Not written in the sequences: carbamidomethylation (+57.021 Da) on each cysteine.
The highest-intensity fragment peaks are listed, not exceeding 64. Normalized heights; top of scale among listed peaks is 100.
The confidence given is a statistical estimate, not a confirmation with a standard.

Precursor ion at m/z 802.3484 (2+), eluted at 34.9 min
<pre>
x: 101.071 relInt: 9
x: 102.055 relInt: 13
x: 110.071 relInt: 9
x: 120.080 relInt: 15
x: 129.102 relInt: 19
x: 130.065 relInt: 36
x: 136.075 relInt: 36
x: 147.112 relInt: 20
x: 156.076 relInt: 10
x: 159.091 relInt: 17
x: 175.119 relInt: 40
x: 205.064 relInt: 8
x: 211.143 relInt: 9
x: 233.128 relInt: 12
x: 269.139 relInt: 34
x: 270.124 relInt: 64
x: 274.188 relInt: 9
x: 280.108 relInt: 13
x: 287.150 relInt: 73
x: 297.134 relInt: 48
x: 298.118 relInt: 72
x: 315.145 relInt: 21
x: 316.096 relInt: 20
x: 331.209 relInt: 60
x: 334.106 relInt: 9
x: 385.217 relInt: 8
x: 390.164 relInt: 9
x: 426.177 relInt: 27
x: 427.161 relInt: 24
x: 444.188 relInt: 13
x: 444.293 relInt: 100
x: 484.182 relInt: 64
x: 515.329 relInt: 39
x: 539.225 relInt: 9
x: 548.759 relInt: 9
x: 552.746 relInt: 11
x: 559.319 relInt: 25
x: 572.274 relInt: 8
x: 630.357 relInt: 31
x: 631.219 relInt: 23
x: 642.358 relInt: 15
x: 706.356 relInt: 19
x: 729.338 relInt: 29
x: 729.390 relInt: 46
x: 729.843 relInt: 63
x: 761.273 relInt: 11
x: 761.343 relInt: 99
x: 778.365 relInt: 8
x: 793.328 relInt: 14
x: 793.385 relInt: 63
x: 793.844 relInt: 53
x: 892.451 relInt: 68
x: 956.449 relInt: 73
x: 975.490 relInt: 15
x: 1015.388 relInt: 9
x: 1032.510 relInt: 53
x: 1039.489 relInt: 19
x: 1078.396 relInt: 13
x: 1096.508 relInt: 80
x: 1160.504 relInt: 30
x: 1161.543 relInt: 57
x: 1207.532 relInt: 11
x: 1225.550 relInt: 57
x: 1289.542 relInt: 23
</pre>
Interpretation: QWEGM(+15.99)YSM(+15.99)DLGVR
Probability: 0.99
Next best: none close
PTMs: oxidation on M5 and oxidation on M8
Elemental formula: C68H102N18O23S2
Error: +1.0 ppm
Bonds covered: 10 of 12
Precursor neutral mass: 1602.682 Da
Fragment matches:
y1+	175.12
y2+	274.19
y3+	331.21
y4+	444.29
y5+	559.32
y6+	706.36
y7+	793.39
y8+	956.45
y10+	1160.50
y11+	1289.54
b2+	315.15
b3+	444.19
y6-CH4SO+	642.36
y7-CH4SO+	729.39
y8-CH4SO+	892.45
y9-CH4SO+	1039.49
y10-CH4SO+	1096.51
y11-CH4SO+	1225.55
b2-H2O+	297.13
b2-NH3+	298.12
b3-H2O+	426.18
b3-NH3+	427.16
b4-NH3+	484.18
b5-NH3+	631.22
a1+	101.07
a2+	287.15
int. GM(+15.99)	205.06
int. EGM(+15.99)-H2O	316.10
int. EGM(+15.99)	334.11
imm. E	102.06
imm. Y	136.08
imm. W	159.09

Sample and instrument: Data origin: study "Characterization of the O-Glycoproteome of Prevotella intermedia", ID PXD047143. Sample from Prevotella intermedia ATCC 25611 = DSM 20706. Enzyme: trypsin. Data were collected on Orbitrap Fusion Lumos.